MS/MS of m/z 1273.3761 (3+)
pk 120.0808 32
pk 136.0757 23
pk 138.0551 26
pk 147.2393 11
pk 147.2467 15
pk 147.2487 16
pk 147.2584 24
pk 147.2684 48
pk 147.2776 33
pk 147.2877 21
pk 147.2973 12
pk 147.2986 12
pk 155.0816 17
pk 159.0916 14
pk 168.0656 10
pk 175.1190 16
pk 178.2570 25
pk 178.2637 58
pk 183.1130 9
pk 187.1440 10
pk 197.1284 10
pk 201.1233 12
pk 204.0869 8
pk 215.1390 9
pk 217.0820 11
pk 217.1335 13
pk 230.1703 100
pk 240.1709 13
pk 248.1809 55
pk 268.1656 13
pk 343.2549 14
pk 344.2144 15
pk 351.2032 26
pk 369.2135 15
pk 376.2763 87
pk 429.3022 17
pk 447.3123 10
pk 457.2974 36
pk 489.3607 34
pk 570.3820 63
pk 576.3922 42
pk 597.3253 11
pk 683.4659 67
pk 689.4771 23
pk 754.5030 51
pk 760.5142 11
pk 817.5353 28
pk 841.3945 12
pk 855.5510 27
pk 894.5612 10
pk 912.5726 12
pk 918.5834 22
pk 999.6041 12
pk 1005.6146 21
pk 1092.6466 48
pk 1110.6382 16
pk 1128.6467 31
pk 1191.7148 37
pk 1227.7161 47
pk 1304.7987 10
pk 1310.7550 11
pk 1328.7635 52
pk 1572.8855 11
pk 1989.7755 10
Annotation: 120.0808 (immonium F) | 155.0816 (PG internal) | 183.1130 (VT-H2O internal) | 187.1440 (IT-CO internal) | 197.1284 (IT-H2O internal) | 201.1233 (VT internal) | 215.1390 (IT internal) | 217.0820 (SE internal) | 230.1703 (whole tag) | 268.1656 (PGI internal) | 344.2144 (b1) | 369.2135 (PGIT internal) | 376.2763 (y1) | 429.3022 (a2) | 457.2974 (b2) | 489.3607 (y2) | 570.3820 (b3) | 576.3922 (y3) | 597.3253 (PGITID internal) | 683.4659 (b4) | 689.4771 (y4) | 754.5030 (b5) | 760.5142 (y5) | 817.5353 (y6) | 855.5510 (b6) | 894.5612 (b7-H2O) | 912.5726 (b7) | 918.5834 (y7) | 999.6041 (b8) | 1005.6146 (y8) | 1092.6466 (y9) | 1110.6382 (b9-H2O) | 1128.6467 (b9) | 1191.7148 (y10) | 1227.7161 (b10) | 1304.7987 (y11) | 1310.7550 (b11-H2O) | 1328.7635 (b11) | 1572.8855 (b13)
Suggested sequence: [+229.1629]-NILIATGSEVTPFPGITIDEDTIVSSTGALSLK[+229.1629]
Est. probability: 99%
Mods: a TMT 6/10/11-plex tag on the N-terminus and a TMT 6/10/11-plex tag on K33; Monoisotopic mass: 3817.1018 Da; Intensity explained: 68%; Bonds covered: 23 of 32; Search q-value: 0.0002; Neutral mass: 3817.106 Da; Stretches of unproven order: P12-F13, P14-T22

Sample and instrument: Sample species: Cricetulus griseus. Sample conditions: tmt channels: CHO-K1-IgG cells, CHL-YN-IgG cells, lung tissue (triplicates); fraction: 12. Protease for the digest: trypsin. Instrument: Orbitrap Fusion Lumos; fragmentation: HCD.